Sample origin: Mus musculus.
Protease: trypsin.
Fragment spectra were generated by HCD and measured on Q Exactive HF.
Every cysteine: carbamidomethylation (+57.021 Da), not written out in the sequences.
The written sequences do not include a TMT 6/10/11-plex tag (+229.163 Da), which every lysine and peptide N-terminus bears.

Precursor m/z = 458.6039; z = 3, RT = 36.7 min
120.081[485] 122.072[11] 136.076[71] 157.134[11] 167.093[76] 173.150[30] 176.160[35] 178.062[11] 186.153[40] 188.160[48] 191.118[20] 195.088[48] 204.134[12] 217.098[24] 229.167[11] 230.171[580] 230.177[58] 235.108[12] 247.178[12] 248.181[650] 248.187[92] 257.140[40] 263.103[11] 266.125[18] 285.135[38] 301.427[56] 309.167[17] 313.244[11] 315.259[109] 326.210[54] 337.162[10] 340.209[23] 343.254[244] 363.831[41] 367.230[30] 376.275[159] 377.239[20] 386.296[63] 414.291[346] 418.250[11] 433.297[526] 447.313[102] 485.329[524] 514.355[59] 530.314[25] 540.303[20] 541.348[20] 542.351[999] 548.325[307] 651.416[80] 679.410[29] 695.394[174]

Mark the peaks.
mz,ion
376.275,y1 +K
433.297,y2 +G
548.325,y3 +D
695.394,y4 +F
343.254,b1 +L
414.291,b2 +A
485.329,b3 +A
542.351,b4 +G
679.410,b5 +H
340.209,b5(2+)
530.314,y3-H2O
315.259,a1
386.296,a2
514.355,a4
651.416,a5
167.093,int GH-CO
195.088,int GH
235.108,int FD-CO
257.140,int HF-CO
263.103,int FD
266.125,int AGH
285.135,int HF
337.162,int AAGH
120.081,imm(F)
230.171,whole tag

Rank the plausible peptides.
LAAGHFDGK (confidence 99%)

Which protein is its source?
NmrA-like family domain-containing protein 1 (Nmral1, Q8K2T1), residues 135 to 143.

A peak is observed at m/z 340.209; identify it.
The m/z 340.209 peak is b5(2+), meaning the first 5 residues (LAAGH), charge 2+.